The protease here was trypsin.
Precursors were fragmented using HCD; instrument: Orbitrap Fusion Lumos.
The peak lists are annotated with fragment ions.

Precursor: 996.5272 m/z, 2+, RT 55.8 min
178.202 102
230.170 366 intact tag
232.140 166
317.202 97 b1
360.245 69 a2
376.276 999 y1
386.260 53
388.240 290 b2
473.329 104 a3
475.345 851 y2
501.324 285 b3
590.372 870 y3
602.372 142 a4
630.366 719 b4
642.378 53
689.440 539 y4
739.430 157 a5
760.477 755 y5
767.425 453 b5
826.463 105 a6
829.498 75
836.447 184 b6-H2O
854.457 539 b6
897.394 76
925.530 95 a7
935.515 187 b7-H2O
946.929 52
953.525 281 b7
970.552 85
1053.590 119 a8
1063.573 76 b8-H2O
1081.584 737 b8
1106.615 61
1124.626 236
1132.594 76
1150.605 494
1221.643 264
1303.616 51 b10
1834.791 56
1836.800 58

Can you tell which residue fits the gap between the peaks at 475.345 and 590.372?
Taking the difference yields 115.027, in agreement with aspartate (D), residue mass 115.027.

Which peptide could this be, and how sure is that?
[+229.1629]-SALEHSVQC[+47.9847]AVDVK[+229.1629] 90%

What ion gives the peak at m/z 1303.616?
m/z 1303.616 = b10; the first 10 residues (SALEHSVQCA), charge 1+.

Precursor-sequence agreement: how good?
The calculated m/z is 996.5272, so the error is 0.0 ppm.

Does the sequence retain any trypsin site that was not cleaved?
None present.

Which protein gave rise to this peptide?
Catalase (Cat, P24270), residues 417 to 430.